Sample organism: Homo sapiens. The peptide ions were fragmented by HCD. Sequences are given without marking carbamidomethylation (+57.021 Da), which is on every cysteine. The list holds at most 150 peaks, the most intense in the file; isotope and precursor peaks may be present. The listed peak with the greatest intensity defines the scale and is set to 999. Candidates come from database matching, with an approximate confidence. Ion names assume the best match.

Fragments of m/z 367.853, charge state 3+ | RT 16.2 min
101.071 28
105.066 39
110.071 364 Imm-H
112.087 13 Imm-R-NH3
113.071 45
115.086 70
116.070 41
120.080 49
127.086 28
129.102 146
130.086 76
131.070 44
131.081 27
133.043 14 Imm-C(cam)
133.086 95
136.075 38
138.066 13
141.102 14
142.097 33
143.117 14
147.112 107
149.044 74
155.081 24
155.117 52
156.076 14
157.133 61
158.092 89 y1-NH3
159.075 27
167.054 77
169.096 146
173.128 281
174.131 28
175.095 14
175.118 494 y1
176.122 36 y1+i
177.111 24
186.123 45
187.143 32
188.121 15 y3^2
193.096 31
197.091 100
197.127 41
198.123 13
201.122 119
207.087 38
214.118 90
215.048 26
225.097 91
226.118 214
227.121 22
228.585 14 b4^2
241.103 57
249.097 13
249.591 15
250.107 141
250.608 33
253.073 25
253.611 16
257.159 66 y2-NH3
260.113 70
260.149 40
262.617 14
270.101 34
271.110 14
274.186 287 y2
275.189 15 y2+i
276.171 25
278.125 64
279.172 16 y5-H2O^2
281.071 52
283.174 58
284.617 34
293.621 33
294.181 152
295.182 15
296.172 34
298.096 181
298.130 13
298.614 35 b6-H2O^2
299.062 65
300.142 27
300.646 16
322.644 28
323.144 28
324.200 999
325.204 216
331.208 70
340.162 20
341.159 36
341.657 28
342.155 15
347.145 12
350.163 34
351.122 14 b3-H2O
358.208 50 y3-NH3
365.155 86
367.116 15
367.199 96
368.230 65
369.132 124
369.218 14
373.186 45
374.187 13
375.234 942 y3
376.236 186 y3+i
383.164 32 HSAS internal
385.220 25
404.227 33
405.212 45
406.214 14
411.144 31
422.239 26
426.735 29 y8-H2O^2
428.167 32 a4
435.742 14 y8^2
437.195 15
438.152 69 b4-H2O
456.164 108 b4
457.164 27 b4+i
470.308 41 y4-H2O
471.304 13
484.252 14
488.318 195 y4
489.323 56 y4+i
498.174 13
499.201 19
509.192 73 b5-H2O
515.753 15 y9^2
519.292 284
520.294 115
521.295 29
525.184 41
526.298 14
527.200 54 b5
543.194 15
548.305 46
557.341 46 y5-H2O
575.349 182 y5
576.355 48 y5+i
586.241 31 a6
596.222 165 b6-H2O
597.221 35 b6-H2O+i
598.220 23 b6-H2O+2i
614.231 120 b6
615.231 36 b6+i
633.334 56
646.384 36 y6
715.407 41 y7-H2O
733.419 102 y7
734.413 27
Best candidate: ACHSASLTVR (0.99)
PTMs: only the fixed ones; Monoisotopic mass: 1100.5397 Da; Intensity explained: 39%; Bond coverage: 9 of 9; Species: Homo sapiens; Residues the ladder does not order: none